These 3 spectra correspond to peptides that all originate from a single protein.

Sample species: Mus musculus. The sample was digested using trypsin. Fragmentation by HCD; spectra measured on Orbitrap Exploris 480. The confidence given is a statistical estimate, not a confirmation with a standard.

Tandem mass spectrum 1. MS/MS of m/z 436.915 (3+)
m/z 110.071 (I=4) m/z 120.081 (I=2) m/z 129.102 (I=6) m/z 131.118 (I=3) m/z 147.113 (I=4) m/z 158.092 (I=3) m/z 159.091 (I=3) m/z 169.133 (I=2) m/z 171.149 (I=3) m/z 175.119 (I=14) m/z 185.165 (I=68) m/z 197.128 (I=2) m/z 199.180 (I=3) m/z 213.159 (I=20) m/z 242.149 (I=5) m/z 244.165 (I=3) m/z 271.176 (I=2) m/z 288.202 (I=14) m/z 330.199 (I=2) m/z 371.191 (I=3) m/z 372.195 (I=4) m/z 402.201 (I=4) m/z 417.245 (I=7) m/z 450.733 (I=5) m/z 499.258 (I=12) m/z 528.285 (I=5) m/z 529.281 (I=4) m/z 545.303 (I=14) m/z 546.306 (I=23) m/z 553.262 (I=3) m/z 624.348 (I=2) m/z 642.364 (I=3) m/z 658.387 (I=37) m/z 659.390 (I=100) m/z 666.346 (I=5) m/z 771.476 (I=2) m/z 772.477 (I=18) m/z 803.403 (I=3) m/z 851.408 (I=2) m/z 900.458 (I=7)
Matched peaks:
mz,ion
110.071,imm H
129.102,y1-H2O
147.113,y1
185.165,a2
213.159,b2
402.201,y7++
450.733,y8++
499.258,y9++
553.262,y5
666.346,y6
803.403,y7
900.458,y8
Assignment: IVVPPHLGYGEK, 0.99

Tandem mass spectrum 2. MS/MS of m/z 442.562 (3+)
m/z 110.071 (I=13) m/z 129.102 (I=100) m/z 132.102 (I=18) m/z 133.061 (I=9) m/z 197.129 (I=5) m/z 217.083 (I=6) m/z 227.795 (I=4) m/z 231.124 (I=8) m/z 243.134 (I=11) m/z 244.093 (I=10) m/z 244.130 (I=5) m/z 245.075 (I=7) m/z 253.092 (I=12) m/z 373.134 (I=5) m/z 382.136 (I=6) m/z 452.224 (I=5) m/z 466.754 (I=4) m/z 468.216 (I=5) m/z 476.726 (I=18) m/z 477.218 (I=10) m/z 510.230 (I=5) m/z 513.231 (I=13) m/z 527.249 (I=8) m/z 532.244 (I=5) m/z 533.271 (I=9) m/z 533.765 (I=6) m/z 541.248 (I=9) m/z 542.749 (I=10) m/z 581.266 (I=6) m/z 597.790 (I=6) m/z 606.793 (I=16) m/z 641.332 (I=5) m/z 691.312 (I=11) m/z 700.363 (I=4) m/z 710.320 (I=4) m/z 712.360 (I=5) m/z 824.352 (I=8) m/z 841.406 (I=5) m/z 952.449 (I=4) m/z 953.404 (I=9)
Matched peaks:
mz,ion
110.071,imm H
132.102,y1
243.134,y2-H2O
373.134,internal-DQE
382.136,internal-HDE
452.224,internal-AKHD
466.754,b8-H2O++
476.726,y8-NH3++
510.230,internal-KHDE
513.231,y4
533.271,b9++
542.749,y9++
597.790,b10++
606.793,y10++
641.332,y5
712.360,y6
841.406,y7
952.449,y8-NH3
Assignment: LKDQEAKHDEL, 0.99

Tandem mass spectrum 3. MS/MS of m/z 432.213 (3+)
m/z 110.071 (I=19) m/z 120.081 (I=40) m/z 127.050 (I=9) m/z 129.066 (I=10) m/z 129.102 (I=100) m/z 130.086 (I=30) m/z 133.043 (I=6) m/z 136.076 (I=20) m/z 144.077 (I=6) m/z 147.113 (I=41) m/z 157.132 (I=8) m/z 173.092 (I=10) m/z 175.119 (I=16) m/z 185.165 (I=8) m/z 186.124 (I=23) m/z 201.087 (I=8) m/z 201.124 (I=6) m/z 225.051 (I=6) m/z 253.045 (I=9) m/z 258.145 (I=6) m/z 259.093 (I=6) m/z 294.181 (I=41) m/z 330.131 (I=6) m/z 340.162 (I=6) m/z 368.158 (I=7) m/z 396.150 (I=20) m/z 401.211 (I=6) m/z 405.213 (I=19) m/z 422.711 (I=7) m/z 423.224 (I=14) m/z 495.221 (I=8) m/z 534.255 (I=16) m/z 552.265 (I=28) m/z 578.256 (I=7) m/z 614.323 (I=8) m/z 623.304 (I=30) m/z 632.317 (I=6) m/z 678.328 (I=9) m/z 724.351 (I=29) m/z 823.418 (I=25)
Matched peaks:
mz,ion
120.081,imm F
129.102,y1-H2O
130.086,y1-NH3
144.077,a2
147.113,y1
173.092,internal-TA
186.124,internal-GK
201.087,internal-AE
201.124,internal-VT
259.093,internal-EE
294.181,y2
330.131,internal-AEE
405.213,y3-H2O
423.224,y3
534.255,y4-H2O
552.265,y4
623.304,y5
724.351,y6
823.418,y7
Assignment: NGDGKVTAEEFK, 0.99

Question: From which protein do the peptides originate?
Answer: Peptidyl-prolyl cis-trans isomerase FKBP9 (Fkbp9, Q9Z247).

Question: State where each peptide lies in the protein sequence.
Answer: IVVPPHLGYGEK (333-344), NGDGKVTAEEFK (548-559), LKDQEAKHDEL (560-570).

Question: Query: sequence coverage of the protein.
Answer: 35 of 570 residues (6%).